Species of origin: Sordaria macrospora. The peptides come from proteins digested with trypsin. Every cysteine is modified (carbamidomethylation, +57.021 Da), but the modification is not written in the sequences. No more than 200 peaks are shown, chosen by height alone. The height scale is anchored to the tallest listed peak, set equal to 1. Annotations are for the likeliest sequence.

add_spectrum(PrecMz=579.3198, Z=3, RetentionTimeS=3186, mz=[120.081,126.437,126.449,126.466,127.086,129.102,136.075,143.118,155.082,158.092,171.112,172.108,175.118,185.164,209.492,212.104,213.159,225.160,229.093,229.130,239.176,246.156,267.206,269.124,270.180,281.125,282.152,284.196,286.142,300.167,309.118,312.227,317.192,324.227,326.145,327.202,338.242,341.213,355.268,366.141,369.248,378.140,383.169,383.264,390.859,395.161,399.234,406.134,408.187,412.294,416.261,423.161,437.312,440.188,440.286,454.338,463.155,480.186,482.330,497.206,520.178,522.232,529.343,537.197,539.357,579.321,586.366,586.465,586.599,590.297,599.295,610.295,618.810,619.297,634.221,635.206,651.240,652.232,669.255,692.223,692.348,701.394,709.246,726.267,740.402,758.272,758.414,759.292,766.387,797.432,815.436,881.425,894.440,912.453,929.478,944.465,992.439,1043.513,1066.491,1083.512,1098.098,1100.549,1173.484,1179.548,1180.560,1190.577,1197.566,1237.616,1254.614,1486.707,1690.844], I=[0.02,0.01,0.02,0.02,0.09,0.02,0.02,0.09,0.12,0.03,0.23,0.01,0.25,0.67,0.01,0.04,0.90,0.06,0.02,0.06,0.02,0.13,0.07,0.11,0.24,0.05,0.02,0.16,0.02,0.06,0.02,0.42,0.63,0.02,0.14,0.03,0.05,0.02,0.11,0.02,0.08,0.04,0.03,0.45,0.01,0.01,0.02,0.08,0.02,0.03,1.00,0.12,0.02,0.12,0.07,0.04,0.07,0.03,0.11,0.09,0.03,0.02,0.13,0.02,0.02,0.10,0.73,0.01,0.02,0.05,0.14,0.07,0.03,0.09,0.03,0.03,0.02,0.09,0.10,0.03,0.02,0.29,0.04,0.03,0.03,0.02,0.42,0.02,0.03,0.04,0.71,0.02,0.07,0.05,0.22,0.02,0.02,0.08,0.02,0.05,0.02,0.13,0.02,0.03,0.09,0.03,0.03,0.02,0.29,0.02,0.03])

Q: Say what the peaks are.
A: internal GP-CO at 127.09, internal VA-CO at 143.12, internal GP at 155.08, y1-NH3 at 158.09, internal VA at 171.11, y1 at 175.12, a2 at 185.16, internal GPG at 212.10, b2 at 213.16, internal NN at 229.09, y2-NH3 at 229.13, y2 at 246.16, internal PGN at 269.12, internal VAV at 270.18, internal LVA at 284.20, y3-NH3 at 300.17, b3 at 312.23, y3 at 317.19, internal GPGN at 326.15, internal VAVG at 327.20, a4 at 355.27, internal PGNN at 383.17, b4 at 383.26, y4-NH3 at 399.23, y4 at 416.26, internal PGNNG at 440.19, a5 at 454.34, b5 at 482.33, internal PGNNGG at 497.21, y5 at 529.34, b6 at 539.36, precursor+++ at 579.32, y6 at 586.37, y13-H2O++ at 590.30, y13++ at 599.30, y14-H2O++ at 618.81, y14-NH3++ at 619.30, y7 at 701.39, y8-H2O at 740.40, y8 at 758.41, y9 at 815.44, y10-NH3 at 912.45, y10 at 929.48, y11 at 1043.51, y12-NH3 at 1083.51, y12 at 1100.55, y13-NH3 at 1180.56, b14-NH3 at 1190.58, y14 at 1254.61

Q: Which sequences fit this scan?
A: VLVAVGPGNNGGDGLVAAR (99%)

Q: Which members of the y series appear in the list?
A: y1, y2, y3, y4, y5, y6, y7, y8, y9, y10, y11, y12, y13 and y14.